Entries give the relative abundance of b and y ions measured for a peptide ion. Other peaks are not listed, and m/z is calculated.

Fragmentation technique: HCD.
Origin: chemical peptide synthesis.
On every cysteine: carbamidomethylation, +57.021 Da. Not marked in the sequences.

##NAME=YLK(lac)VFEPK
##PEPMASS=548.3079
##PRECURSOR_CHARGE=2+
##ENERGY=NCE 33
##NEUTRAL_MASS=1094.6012
peak	peak_mz	Abundance	Annotation
1	147.1128	165	y1
2	244.1656	1000	y2
3	277.1547	144	b2
4	310.1761	25	y5++
5	373.2082	96	y3
6	410.2342	37	y6++
7	466.7762	84	y7++
8	477.2708	283	b3
9	520.2766	244	y4
10	619.3450	390	y5
11	819.4611	791	y6
12	932.5452	173	y7
13	949.5029	27	b7

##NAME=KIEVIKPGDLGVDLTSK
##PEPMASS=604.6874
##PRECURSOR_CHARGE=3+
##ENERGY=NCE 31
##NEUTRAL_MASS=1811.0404
peak	peak_mz	Abundance	Annotation
1	147.1128	1000	y1
2	234.1448	156	y2
3	242.1863	83	b2
4	292.1943	12	b5++
5	335.1925	20	y3
6	448.2766	72	y4
7	470.2973	77	b4
8	474.2558	22	y9++
9	547.3344	210	b10++
10	551.2930	112	y11++
11	583.3813	43	b5
12	625.3793	17	b12++
13	662.3719	8	y6
14	682.8928	7	b13++
15	719.3934	131	y7
16	721.4167	112	y14++
17	785.9380	172	y15++
18	832.4775	37	y8
19	833.4747	57	b16++
20	842.4800	158	y16++
21	947.5044	14	y9
22	1004.5259	59	y10
23	1101.5786	185	y11
24	1229.6736	74	y12

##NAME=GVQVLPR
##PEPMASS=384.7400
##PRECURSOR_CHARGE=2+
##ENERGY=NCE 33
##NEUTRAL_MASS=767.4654
peak	peak_mz	Abundance	Annotation
1	157.0972	334	b2
2	175.1190	492	y1
3	272.1717	999	y2
4	285.1557	202	b3
5	356.2292	9	y6++
6	384.2242	17	b4
7	385.2558	849	y3
8	484.3242	1000	y4
9	594.3610	162	b6
10	612.3828	953	y5